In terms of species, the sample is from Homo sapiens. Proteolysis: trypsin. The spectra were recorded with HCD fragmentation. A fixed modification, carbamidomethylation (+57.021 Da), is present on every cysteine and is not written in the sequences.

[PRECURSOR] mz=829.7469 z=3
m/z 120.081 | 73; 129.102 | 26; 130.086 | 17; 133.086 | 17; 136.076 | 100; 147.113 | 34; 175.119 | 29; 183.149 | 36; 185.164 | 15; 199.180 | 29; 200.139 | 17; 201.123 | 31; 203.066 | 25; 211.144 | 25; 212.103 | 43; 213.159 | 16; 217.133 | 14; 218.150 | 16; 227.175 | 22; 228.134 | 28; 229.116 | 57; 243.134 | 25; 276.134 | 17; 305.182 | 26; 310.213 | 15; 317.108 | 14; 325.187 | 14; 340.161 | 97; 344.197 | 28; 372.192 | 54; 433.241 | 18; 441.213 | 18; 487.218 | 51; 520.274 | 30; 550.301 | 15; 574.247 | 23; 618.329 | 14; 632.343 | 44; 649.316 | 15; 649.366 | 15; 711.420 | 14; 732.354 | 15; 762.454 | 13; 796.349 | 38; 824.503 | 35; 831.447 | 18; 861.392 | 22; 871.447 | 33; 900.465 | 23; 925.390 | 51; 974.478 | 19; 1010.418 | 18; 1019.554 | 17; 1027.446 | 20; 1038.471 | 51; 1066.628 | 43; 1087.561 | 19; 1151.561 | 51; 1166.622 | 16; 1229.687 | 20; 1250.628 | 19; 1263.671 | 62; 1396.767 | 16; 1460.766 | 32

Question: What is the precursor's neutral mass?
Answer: Subtract 1.00728 from the m/z and multiply the result by 3: 2486.219 Da.

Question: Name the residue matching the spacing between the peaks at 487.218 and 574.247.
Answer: The gap amounts to 87.029; the matching residue is serine (S) at residue mass 87.032.

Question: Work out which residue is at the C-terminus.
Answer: That is lysine (K).

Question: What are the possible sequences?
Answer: [-17.0265]-QFIDSNPNQPLVILEM[+15.9949]ESGASAK
Est. probability: 0.90

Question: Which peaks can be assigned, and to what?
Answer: imm(F) 120.081; y1-18 129.102; y1-17 130.086; y1 147.113; y2-18 200.139; y2-17 201.123; y2 218.150; y3 305.182; internal PLV 310.213; internal DSN 317.108; internal PNQ 340.161; a3 344.197; b3 372.192; y5 433.241; b4 487.218; y6 520.274; internal PNQPL 550.301; b5 574.247; y7 649.316; internal PNQPLV 649.366; y8-64 732.354; y8 796.349; y9-64 861.392; y17^2 900.465; y9 925.390; y10-64 974.478; b9-17 1010.418; b9 1027.446; y10 1038.471; y11-64 1087.561; y11 1151.561; y12 1250.628; y14-64 1396.767; y14 1460.766

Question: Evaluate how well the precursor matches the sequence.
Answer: The expected m/z is 829.7406, making the error +7.6 ppm.

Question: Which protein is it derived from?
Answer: Alanine--tRNA ligase, cytoplasmic (AARS1, P49588), residues 847 to 869.

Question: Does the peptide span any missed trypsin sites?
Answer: There are none.

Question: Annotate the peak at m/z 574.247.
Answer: m/z 574.247 is identified as b5, representing the first 5 residues (QFIDS), charge 1+.